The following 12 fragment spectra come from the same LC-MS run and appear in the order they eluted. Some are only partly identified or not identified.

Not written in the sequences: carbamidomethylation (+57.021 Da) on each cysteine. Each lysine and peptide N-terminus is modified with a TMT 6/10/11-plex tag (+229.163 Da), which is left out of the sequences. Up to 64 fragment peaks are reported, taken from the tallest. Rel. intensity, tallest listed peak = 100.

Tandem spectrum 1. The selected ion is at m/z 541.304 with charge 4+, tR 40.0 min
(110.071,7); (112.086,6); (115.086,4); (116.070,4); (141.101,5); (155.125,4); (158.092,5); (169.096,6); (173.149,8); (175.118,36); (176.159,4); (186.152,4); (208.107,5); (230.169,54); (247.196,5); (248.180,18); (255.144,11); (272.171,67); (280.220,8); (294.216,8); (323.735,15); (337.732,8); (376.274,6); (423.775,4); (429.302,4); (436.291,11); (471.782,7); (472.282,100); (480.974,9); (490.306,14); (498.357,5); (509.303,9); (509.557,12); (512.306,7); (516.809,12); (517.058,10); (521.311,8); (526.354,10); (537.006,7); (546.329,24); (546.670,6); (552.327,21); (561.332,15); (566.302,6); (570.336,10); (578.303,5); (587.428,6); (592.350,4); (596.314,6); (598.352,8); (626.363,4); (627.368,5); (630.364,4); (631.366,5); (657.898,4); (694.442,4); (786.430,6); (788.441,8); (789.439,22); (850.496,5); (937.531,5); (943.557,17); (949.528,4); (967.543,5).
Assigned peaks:
imm R-17	112.086
internal-PA-28	141.101
y1-17	158.092
internal-PA	169.096
y1	175.118
cleaved tag	230.169
y2-17	255.144
y2	272.171
b1(2+)	294.216
b2(2+)	337.732
internal-AK	429.302
b5(2+)	472.282
b8(3+)	490.306
prec-98(4+)	516.809
prec-98(4+) M+1	517.058
internal-PAK	526.354
y9-98(2+)	561.332
b1	587.428
y6-98	596.314
internal-PAKPA	694.442
b5	943.557
Likeliest peptide: KSPGDPAKPASS[Phospho]PR 90% or KSPGDPAKPAS[Phospho]SPR 10%
Too few site-determining ions to place the modification firmly.
Bonds covered: 6 of 13; Protein: Holliday junction recognition protein (HJURP, Q8NCD3); Neutral mass: 2161.187 Da

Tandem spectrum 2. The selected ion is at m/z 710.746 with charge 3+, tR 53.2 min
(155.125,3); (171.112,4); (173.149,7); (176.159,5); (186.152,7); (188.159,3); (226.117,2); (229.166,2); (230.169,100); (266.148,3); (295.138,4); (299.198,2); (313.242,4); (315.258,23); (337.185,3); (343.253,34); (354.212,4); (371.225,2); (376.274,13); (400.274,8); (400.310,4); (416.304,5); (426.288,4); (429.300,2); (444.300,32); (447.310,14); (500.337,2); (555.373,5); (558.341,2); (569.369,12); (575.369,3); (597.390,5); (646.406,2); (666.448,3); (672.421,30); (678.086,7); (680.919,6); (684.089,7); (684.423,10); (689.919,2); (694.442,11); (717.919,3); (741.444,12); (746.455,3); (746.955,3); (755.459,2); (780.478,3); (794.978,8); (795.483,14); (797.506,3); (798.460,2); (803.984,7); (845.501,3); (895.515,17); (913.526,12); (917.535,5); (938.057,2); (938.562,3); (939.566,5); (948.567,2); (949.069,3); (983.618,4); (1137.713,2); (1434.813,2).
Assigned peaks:
internal-PQ	226.117
cleaved tag	230.169
internal-PPA	266.148
a1	315.258
internal-PPAA	337.185
b1	343.253
y5-98(2+)	371.225
y1	376.274
a2	416.304
b2-18	426.288
y2-18	429.300
b2	444.300
y2	447.310
internal-AAK	500.337
y3-17	558.341
b7(2+)	569.369
y3	575.369
internal-PAAK	597.390
b9(2+)	646.406
y4	672.421
prec-98(3+)	678.086
b10-98(2+)	680.919
internal-PPAAK	694.442
y5-98	741.444
y11-98(2+)	746.455
y11-98(2+) M+1	746.955
b6	780.478
y12-98(2+)	794.978
y12-98(2+) M+1	795.483
y6-98	798.460
y13-98(2+)	845.501
y7-98	895.515
Likeliest peptide: ITPPAAKPGS[Phospho]PQAK 99%
Bonds covered: 9 of 13; Protein: Nuclear pore complex protein Nup214 (NUP214, P35658); Neutral mass: 2129.216 Da

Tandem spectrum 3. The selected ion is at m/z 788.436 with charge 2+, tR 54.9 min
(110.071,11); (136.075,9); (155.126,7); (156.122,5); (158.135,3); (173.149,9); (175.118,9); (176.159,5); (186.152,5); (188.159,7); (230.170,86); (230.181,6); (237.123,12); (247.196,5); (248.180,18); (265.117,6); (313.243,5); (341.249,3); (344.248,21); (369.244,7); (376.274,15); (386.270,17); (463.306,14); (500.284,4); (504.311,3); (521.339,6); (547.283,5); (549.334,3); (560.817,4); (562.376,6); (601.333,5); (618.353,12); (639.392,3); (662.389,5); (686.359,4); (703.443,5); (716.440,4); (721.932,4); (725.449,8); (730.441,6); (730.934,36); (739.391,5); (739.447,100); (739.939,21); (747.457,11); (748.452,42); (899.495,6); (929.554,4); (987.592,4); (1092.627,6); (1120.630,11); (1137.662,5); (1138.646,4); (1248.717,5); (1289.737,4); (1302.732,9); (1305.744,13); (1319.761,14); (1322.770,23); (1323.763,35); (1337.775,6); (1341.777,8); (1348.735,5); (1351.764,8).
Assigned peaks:
imm Y	136.075
cleaved tag	230.170
y1	376.274
b1	386.270
y2	463.306
a2	521.339
b2	549.334
y3	562.376
b3-98	618.353
prec-98(2+)	739.447
y5	747.457
y7-98	929.554
y8-98	1092.627
Likeliest peptide: RYS[Phospho]LGQVSK 99%
Bonds covered: 6 of 8; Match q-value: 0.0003; Protein: Ventricular zone-expressed PH domain-containing protein homolog 1 (VEPH1, Q14D04); Neutral mass: 1574.857 Da

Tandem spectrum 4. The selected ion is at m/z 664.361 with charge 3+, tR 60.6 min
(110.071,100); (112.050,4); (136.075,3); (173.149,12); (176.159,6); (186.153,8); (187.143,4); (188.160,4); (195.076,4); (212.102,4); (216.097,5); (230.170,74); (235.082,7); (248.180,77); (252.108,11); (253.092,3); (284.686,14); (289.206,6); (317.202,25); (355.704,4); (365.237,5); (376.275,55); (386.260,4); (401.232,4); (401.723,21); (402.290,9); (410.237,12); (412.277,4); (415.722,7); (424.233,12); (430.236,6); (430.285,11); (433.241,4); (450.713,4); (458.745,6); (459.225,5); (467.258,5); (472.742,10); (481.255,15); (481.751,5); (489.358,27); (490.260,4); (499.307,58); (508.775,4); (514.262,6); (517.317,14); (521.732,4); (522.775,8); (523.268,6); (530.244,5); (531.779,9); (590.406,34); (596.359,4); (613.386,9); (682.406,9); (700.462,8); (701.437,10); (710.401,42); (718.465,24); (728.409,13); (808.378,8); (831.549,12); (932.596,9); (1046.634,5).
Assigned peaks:
imm H	110.071
internal-PN	212.102
internal-NT	216.097
cleaved tag	230.170
internal-NH	252.108
a1	289.206
b1	317.202
y1	376.275
a2	402.290
b2-18	412.277
b6-98(2+)	424.233
b2	430.285
b7-98(2+)	481.255
y2	489.358
b3-98	499.307
b7-17(2+)	521.732
b7(2+)	530.244
b8-98(2+)	531.779
y3	590.406
b4-98	596.359
y4-17	701.437
b5-98	710.401
y4	718.465
b5	808.378
y5	831.549
y6	932.596
y7	1046.634
Likeliest peptide: SLS[Phospho]PNHNTLQTLK 99%
Bonds covered: 10 of 12; Protein: E3 ubiquitin-protein ligase MYCBP2 (MYCBP2, O75592); Neutral mass: 1990.061 Da

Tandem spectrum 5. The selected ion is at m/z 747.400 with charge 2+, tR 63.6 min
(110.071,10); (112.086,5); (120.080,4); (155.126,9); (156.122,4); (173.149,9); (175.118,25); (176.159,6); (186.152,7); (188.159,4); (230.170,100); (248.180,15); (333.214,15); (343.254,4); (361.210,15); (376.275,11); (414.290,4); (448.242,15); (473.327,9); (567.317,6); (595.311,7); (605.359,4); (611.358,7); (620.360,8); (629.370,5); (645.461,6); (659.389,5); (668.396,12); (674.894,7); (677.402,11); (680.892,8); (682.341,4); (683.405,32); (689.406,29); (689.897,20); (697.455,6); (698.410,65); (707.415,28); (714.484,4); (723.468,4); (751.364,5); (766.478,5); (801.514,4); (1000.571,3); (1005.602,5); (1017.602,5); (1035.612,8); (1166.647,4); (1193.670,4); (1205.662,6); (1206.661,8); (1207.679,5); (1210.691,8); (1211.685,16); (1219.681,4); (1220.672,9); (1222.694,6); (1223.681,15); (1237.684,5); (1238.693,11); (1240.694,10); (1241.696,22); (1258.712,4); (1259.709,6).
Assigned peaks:
imm R-17	112.086
imm F	120.080
y1	175.118
cleaved tag	230.170
a1	333.214
b1	361.210
b2	448.242
a3	567.317
b3	595.311
b7-98(2+)	611.358
y3	645.461
b4	682.341
prec-98(2+)	698.410
y4-98	714.484
b5-98	751.364
y5-98	801.514
y7-98	1035.612
Likeliest peptide: MSFSS[Phospho]LKR 99%
Bonds covered: 6 of 7; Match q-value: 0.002; Protein: Merlin (NF2, P35240); Neutral mass: 1492.785 Da

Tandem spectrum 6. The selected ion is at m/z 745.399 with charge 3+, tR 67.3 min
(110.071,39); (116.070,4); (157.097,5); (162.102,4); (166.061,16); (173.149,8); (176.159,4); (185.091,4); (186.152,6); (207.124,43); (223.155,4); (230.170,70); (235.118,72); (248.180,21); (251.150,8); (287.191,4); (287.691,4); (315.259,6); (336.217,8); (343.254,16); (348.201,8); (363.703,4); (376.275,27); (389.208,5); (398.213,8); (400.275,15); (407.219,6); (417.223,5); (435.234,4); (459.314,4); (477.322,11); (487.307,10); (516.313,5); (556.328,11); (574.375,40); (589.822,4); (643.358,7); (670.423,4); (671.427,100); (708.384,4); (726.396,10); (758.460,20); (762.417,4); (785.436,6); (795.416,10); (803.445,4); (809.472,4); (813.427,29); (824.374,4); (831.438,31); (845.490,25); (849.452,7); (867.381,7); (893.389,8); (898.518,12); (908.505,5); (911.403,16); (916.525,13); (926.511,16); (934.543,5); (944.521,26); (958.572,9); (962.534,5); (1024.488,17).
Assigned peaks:
imm H	110.071
internal-SP-28	157.097
internal-SP	185.091
internal-PH-28	207.124
internal-HL-28	223.155
cleaved tag	230.170
internal-PH	235.118
internal-HL	251.150
y3(2+)	287.691
a1	315.259
y4(2+)	336.217
b1	343.254
internal-IPH	348.201
y1	376.275
b2	400.275
internal-SIPH	435.234
a3	459.314
y2	477.322
b3	487.307
b4-98	556.328
y3	574.375
b10-98(2+)	589.822
b5-98	643.358
y4	671.427
y5	758.460
b6-18	824.374
b7-98	831.438
y6	845.490
b7-18	911.403
b8-98	944.521
y7	958.572
b8-18	1024.488
Likeliest peptide: LGSS[Phospho]STSIPHLSSPPTK 60% or LGSSS[Phospho]TSIPHLSSPPTK 25% or LGSSST[Phospho]SIPHLSSPPTK 5% or LGSSSTS[Phospho]IPHLSSPPTK 5%
Too few site-determining ions to place the modification firmly.
Protein: Transient receptor potential cation channel subfamily M member 7 (TRPM7, Q96QT4); Neutral mass: 2233.175 Da

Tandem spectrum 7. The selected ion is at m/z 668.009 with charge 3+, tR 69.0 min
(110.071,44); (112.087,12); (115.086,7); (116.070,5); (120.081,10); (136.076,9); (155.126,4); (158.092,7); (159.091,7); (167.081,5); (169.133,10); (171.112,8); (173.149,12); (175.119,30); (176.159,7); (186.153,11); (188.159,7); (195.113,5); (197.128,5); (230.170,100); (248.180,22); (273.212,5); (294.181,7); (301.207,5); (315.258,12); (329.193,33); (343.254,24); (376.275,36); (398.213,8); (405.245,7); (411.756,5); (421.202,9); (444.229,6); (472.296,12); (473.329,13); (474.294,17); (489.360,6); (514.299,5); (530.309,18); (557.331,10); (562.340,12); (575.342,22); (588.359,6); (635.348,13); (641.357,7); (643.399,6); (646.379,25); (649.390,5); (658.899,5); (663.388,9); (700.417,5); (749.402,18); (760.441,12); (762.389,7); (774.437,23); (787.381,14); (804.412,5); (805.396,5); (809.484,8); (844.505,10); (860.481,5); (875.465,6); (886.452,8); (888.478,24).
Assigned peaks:
imm R-17	112.087
imm Y	136.076
y1-17	158.092
y1	175.119
cleaved tag	230.170
a1	315.258
y3	329.193
b1	343.254
y4-98	398.213
b2	474.294
b3-18	557.331
b3	575.342
prec-98(3+)	635.348
b4	646.379
b5	774.437
y7-98	804.412
a6	860.481
b6	888.478
Likeliest peptide: LMTAQNLVSYRS[Phospho]PGR 95%
Bonds covered: 8 of 14; Protein: Histone-lysine N-methyltransferase, H3 lysine-36 specific (NSD1, Q96L73); Neutral mass: 2001.005 Da

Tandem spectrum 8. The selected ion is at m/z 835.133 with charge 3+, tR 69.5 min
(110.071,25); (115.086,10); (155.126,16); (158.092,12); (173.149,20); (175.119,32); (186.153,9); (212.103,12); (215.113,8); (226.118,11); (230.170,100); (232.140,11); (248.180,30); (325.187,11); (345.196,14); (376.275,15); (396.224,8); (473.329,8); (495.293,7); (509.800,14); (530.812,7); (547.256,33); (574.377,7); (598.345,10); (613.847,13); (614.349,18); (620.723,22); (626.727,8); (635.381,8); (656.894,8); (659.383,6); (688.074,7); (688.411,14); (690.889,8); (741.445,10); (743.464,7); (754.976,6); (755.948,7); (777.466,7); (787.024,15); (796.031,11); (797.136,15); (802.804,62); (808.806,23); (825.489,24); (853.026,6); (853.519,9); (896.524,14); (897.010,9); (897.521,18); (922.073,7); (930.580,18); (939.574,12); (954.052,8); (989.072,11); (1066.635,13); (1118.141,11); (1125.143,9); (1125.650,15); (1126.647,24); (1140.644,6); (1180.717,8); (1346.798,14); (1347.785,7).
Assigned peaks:
y1-17	158.092
y1	175.119
y2-17	215.113
cleaved tag	230.170
y2	232.140
b1	345.196
b5(2+)	530.812
b3	547.256
b7-98(2+)	613.847
b7-98(2+) M+1	614.349
y9	825.489
y10	896.524
y12	1066.635
b6-17	1140.644
Likeliest peptide: DSDKRPS[Phospho]LGLAPGGLAVVGR 90%
Bonds covered: 8 of 19; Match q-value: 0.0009; Protein: Protein Wiz (WIZ, O95785); Neutral mass: 2502.377 Da

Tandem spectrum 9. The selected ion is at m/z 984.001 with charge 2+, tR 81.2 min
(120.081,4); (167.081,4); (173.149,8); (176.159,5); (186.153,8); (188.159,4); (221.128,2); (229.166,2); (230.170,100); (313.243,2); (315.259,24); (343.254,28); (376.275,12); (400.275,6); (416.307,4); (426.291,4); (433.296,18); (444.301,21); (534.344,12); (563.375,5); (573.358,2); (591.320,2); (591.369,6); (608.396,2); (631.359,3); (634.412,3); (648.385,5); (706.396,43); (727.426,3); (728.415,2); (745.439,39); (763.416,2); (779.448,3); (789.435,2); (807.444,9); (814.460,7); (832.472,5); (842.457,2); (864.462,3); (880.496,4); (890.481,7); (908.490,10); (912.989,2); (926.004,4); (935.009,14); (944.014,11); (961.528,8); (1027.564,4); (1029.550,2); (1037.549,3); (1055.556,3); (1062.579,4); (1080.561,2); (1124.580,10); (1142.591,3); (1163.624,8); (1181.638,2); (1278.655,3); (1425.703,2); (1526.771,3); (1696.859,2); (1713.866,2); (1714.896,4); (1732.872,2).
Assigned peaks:
imm F	120.081
cleaved tag	230.170
a1	315.259
b1	343.254
y1	376.275
a2	416.307
b2-18	426.291
y2	433.296
b2	444.301
y3	534.344
a3	563.375
b3-18	573.358
b3	591.369
y4-17	631.359
y4	648.385
b4	706.396
y5-18	727.426
y5-17	728.415
y5	745.439
a5	779.448
b5-18	789.435
b5	807.444
y6-98	814.460
a6	880.496
b6-18	890.481
b6	908.490
prec-98(2+)	935.009
y7-98	961.528
a7	1027.564
b7-18	1037.549
b7	1055.556
y8-98	1062.579
b8-98	1124.580
y9-98	1163.624
y10-98	1278.655
y12-98	1526.771
Likeliest peptide: LTFDTTFS[Phospho]PNTGK 99%
Bonds covered: 12 of 12; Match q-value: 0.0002; Protein: Non-selective voltage-gated ion channel VDAC2 (VDAC2, P45880); Neutral mass: 1965.987 Da

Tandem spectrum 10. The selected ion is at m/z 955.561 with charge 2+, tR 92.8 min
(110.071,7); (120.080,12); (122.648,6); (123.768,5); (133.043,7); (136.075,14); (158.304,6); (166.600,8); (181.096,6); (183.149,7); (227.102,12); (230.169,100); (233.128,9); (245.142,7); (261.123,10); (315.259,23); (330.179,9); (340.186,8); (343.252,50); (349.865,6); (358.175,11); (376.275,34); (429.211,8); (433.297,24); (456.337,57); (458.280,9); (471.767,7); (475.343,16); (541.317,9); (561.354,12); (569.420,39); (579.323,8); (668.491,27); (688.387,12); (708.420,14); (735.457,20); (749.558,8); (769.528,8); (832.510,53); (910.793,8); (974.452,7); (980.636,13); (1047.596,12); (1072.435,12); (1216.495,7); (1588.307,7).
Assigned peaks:
imm Y	136.075
cleaved tag	230.169
internal-PY-28	233.128
internal-PY	261.123
a1	315.259
b1	343.252
internal-PPY	358.175
y1	376.275
b2	456.337
y6-98(2+)	458.280
y2	475.343
b3	569.420
b4	668.491
y4	735.457
b5	769.528
y5	832.510
b7-98	980.636
Likeliest peptide: ILIVTQT[Phospho]PPYVK 98%
Bonds covered: 9 of 11; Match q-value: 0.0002; Protein: La-related protein 1B (LARP1B, Q659C4); Neutral mass: 1909.107 Da

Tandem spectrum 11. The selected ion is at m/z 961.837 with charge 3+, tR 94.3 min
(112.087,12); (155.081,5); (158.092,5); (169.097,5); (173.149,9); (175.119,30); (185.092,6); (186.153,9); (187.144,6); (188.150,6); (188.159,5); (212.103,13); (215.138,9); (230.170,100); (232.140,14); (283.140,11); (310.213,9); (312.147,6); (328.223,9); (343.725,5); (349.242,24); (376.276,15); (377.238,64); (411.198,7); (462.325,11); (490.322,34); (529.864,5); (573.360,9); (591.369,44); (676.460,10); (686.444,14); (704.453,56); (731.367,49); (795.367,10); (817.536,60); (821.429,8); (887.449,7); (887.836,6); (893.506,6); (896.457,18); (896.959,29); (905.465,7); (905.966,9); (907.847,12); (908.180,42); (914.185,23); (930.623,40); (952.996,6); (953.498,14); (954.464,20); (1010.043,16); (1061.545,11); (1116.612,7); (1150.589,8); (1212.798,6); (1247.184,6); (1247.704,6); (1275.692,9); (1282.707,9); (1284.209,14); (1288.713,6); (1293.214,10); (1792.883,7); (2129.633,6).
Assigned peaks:
imm R-17	112.087
y1-17	158.092
y1	175.119
y3(2+)	212.103
cleaved tag	230.170
internal-PGGA	283.140
internal-ITL-18	310.213
internal-ITL	328.223
a1	349.242
b1	377.238
internal-PGGAQ	411.198
a2	462.325
b2	490.322
b3-18	573.360
b3	591.369
a4	676.460
b4-18	686.444
b4	704.453
y7-64	731.367
y7	795.367
b5	817.536
b6	930.623
Likeliest peptide: FITLLLPGGAQTAVRPGS[Phospho]PSTSTM[Oxidation]R 65% or FITLLLPGGAQT[Phospho]AVRPGSPSTSTM[Oxidation]R 20% or other 15%
Too few site-determining ions to place the modification firmly.
Protein: Transformation/transcription domain-associated protein (TRRAP, Q9Y4A5); Neutral mass: 2882.489 Da

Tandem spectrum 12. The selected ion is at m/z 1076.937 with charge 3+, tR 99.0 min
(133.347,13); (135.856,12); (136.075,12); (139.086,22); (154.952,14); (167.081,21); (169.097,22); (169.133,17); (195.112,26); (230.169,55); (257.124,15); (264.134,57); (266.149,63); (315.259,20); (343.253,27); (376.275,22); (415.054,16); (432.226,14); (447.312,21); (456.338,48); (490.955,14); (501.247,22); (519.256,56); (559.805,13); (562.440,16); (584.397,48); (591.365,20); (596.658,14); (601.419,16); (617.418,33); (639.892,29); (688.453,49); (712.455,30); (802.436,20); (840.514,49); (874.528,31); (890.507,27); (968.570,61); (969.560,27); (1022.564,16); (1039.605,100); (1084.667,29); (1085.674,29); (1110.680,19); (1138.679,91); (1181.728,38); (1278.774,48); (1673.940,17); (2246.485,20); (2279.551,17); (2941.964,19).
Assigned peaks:
internal-PA	169.097
internal-PP	195.112
cleaved tag	230.169
internal-QQ	257.124
internal-PPA	266.149
a1	315.259
b1	343.253
y1	376.275
y2	447.312
b2	456.338
b3	584.397
y9(2+)	591.365
y4	617.418
y10(2+)	639.892
y5	688.453
b4	712.455
b5	840.514
y6	874.528
b6	968.570
b7	1039.605
y8	1084.667
y8 M+1	1085.674
a8	1110.680
b8	1138.679
y9	1181.728
y10	1278.774
Likeliest peptide: LLQQQQAVPVPPAPSS[Phospho]PPPLWAGLAK 75% or LLQQQQAVPVPPAPS[Phospho]SPPPLWAGLAK 20%
Too few site-determining ions to place the modification firmly.
Protein: GRB10-interacting GYF protein 1 (GIGYF1, O75420); Neutral mass: 3227.789 Da

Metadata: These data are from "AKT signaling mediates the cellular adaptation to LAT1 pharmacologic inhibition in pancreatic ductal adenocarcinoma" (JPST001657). Taxon: Homo sapiens. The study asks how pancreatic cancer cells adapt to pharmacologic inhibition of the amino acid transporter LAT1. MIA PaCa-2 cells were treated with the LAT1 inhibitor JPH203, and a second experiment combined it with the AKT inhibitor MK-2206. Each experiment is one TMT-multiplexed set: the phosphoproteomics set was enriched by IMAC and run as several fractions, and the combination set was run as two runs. Protease used: trypsin. Analysis was carried out on Q Exactive.